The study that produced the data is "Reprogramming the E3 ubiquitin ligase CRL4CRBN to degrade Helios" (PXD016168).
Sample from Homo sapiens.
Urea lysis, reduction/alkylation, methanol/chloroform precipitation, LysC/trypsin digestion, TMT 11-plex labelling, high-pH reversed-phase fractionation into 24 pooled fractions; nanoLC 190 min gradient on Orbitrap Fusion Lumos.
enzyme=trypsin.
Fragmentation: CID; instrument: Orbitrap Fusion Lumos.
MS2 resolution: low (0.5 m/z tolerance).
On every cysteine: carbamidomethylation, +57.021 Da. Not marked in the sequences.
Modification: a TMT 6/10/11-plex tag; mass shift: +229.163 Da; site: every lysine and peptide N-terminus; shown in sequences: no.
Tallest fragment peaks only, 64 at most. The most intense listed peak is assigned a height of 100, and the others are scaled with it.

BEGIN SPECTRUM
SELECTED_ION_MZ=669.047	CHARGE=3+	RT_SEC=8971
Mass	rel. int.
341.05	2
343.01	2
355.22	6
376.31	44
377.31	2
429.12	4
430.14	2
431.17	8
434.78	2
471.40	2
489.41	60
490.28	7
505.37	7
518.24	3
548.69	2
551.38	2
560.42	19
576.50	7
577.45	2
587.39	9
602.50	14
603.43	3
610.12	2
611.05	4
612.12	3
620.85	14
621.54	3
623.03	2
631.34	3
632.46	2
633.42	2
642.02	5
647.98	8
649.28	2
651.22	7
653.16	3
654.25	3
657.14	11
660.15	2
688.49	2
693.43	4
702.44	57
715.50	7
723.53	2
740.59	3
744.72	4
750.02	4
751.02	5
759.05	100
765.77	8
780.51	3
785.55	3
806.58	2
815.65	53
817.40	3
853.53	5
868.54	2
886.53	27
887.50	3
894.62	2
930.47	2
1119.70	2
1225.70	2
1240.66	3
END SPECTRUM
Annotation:
| m/z | ion |
|---|---|
| 376.31 | y1+ |
| 489.41 | y2+ |
| 602.50 | y3+ |
| 894.62 | y5+ |
| 1119.70 | y7+ |
| 560.42 | y7++ |
| 611.05 | y8++ |
| 587.39 | b3+ |
| 785.55 | b5+ |
| 886.53 | b6+ |
| 1240.66 | b9+ |
| 620.85 | b9++ |
| 702.44 | b10++ |
| 759.05 | b11++ |
| 815.65 | b12++ |
| 868.54 | b6-H2O+ |
| 434.78 | b6-H2O++ |
| 693.43 | b10-H2O++ |
| 750.02 | b11-H2O++ |
| 377.31 | y1+ iso1 |
| 490.28 | y2+ iso1 |
| 603.43 | y3+ iso1 |
| 887.50 | b6+ iso1 |
Possible identities:
1) DLEPTTPQEYILK - high, 99%
PTMs: only the fixed ones
Formula: C86[13C]8H151N17[15N]2O28
Theoretical neutral mass: 2004.1185 Da
Intensity explained: 74%
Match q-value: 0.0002
Protein match: Intraflagellar transport protein 56 (IFT56, A0AVF1)
Species: Homo sapiens
Neutral mass: 2004.119 Da